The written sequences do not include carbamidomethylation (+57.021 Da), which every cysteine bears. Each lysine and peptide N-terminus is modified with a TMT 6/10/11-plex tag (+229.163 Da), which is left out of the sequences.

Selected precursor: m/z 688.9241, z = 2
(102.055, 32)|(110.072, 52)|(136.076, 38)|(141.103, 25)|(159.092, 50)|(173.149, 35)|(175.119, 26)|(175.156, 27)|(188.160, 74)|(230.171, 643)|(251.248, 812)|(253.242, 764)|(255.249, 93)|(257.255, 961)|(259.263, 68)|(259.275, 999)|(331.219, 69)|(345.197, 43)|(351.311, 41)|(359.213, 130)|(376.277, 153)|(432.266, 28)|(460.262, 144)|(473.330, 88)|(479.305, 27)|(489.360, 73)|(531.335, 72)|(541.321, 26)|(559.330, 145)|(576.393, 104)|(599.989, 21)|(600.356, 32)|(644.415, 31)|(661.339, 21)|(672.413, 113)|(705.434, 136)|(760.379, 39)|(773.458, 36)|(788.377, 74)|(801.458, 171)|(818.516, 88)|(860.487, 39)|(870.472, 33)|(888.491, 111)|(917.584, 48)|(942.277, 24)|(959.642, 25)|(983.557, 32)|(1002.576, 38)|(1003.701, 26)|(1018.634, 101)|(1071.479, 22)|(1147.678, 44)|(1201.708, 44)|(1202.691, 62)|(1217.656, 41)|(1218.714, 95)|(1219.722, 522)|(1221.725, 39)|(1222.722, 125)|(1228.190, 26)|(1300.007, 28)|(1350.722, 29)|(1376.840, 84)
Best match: ETVLESIK
Assignment confidence: confident, 99%
Error: +0.6 ppm
Share of listed intensity explained: 32%
Stretches of unproven order: none
Assigned peaks: y(1) (376.277), y(2) (489.360), y(3) (576.393), y(4) (705.434), y(5) (818.516), y(6) (917.584), y(7) (1018.634), b(1) (359.213), b(2) (460.262), b(3) (559.330), b(4) (672.413), b(5) (801.458), b(6) (888.491), b(3)-H2O (541.321), b(6)-H2O (870.472), b(7)-H2O (983.557), a(1) (331.219), a(2) (432.266), a(3) (531.335), a(4) (644.415), a(5) (773.458), precursor (1376.840), immonium E (102.055), intact tag (230.171)

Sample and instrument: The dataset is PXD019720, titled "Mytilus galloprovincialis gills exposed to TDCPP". Taxonomy: Mytilus galloprovincialis. Recorded for this sample: run type: fraction series; material: gills; mixed conditions: control, solvent control (acetone) and TDCPP 10 µg/L at 7 and 28 days; extract: high pH reversed-phase peptide fraction; fraction: fraction 4. Peptides were produced with trypsin as the protease. Data acquired on LTQ Orbitrap Elite.